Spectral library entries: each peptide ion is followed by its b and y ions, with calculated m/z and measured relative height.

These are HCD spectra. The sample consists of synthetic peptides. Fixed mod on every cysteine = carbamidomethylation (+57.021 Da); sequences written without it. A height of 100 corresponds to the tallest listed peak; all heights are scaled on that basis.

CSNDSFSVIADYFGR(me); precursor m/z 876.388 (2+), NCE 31
189.135|8% = y_1
246.156|5% = y_2
248.070|16% = b_2
362.113|5% = b_3
393.224|7% = y_3
477.140|26% = b_4
556.288|41% = y_4
671.315|32% = y_5
742.352|61% = y_6
855.436|100% = y_7
954.504|33% = y_8
1041.536|92% = y_9
1188.605|53% = y_10
1275.637|29% = y_11
1390.664|23% = y_12
1504.707|8% = y_13

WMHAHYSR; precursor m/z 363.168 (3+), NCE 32
175.119|66% = y_1
262.151|43% = y_2
281.640|14% = y_4^2
317.159|7% = y_5^2
385.688|33% = y_6^2
425.214|74% = y_3
451.208|6% = y_7^2
562.273|71% = y_4
633.310|100% = y_5
770.369|11% = y_6

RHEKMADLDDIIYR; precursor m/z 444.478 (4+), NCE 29
147.587|1% = b_2^2
175.119|14% = y_1
226.137|7% = y_3^2
294.167|5% = b_2
327.836|2% = b_8^3
338.182|57% = y_2
366.178|5% = b_9^3
377.195|4% = b_6^2
404.521|2% = b_10^3
423.210|8% = b_3
434.708|29% = b_7^2
451.266|100% = y_3
491.250|14% = b_8^2
548.764|29% = b_9^2
551.305|2% = b_4
564.350|12% = y_4
606.277|85% = b_10^2
662.819|7% = b_11^2
679.377|11% = y_5
682.345|2% = b_5
753.382|5% = b_6
868.409|6% = b_7
1211.547|2% = b_10

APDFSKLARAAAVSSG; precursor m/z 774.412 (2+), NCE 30
163.071|17% = y_2
169.097|27% = b_2
284.124|43% = b_3
431.193|18% = b_4
529.293|15% = b_10^2
564.812|43% = b_11^2
600.330|85% = b_12^2
632.854|33% = y_13^2
649.864|100% = b_13^2
693.380|57% = b_14^2
718.384|23% = y_8
736.896|35% = b_15^2
738.894|55% = y_15^2
759.404|20% = b_7
789.421|52% = y_9
902.505|55% = y_10
1030.600|40% = y_11
1117.632|49% = y_12
1128.616|22% = b_11
1264.701|27% = y_13
1298.722|27% = b_13
1379.728|25% = y_14